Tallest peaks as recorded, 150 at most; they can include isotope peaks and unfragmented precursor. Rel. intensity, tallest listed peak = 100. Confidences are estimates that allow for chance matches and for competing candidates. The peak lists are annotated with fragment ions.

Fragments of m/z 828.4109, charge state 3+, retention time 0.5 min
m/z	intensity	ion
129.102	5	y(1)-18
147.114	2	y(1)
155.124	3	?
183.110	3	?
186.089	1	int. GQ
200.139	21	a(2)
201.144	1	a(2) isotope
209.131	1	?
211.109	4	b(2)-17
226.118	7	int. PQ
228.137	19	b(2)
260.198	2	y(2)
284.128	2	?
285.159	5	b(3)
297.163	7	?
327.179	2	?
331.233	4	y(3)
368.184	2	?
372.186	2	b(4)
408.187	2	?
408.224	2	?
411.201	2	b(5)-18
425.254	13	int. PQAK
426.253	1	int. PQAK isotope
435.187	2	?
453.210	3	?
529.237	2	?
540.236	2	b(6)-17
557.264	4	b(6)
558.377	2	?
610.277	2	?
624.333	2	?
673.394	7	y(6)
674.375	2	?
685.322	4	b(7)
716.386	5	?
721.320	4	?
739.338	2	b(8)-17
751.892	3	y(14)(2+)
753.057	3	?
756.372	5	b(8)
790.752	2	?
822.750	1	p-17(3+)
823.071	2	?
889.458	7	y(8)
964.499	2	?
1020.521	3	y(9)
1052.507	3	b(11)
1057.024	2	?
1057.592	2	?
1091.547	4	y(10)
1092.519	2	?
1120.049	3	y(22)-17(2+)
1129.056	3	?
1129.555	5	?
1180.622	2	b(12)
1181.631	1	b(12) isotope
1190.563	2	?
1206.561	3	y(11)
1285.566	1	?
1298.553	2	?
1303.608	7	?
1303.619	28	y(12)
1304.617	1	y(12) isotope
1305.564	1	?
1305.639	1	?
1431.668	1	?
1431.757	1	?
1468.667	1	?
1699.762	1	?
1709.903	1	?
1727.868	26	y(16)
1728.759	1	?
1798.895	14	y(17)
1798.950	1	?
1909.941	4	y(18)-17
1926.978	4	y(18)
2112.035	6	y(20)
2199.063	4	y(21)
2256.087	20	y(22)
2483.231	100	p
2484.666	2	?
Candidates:
- NLGSGQQAPQAKPDAMTDDQVALK (99%)
Modified residues: none
Molecular formula: C103H171N31O38S
Calculated monoisotopic mass: 2482.2122 Da
Precursor error: -0.5 ppm
Intensity explained: 79%
Backbone bonds with an ion: 17 of 23
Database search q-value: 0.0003

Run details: The study asks how abscisic acid signalling through protein phosphorylation changes during after-ripening, when barley seed dormancy is lost. Phosphoproteomes of embryos from barley grains were compared. The sample: organism: Hordeum vulgare; material: seed embryo; extract: phosphopeptide enrichment (HAMMOC). Cleaved with trypsin. Acquisition instrument: TripleTOF 5600.